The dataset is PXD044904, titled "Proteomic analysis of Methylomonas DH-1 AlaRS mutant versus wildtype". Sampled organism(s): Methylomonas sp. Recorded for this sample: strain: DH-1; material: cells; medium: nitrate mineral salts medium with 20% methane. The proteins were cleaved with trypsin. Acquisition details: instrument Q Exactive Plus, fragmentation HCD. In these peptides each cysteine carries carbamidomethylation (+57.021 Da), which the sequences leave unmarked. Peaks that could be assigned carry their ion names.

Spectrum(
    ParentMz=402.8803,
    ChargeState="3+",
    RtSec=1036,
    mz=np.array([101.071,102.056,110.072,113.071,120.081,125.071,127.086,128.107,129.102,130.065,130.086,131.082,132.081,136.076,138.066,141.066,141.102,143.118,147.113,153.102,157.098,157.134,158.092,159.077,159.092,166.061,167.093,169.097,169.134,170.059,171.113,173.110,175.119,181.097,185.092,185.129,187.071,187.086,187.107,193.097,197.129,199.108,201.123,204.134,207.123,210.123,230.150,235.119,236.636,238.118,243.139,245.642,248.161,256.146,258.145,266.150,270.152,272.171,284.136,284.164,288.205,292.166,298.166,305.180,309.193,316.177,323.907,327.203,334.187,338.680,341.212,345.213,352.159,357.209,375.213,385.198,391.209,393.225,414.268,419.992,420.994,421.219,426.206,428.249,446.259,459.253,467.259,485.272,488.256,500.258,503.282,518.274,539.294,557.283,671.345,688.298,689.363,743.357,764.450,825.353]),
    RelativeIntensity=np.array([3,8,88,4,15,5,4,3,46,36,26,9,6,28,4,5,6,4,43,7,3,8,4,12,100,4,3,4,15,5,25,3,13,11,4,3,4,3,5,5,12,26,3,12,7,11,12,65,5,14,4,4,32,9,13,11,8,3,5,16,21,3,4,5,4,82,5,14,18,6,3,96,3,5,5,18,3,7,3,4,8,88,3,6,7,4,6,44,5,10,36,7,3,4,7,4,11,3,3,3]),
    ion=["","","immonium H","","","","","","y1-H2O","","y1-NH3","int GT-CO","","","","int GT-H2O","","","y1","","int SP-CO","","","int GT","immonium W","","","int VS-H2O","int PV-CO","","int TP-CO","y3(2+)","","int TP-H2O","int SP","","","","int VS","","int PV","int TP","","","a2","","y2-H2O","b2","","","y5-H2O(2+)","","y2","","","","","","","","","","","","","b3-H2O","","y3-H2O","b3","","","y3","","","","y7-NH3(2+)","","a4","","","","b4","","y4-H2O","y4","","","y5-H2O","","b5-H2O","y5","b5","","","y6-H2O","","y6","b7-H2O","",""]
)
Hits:
1) HPVSPWGTPTK, confident
PTMs: none
Calculated monoisotopic mass: 1205.6193 Da
Explained intensity: 71%
Backbone bonds with an ion: 9 of 10
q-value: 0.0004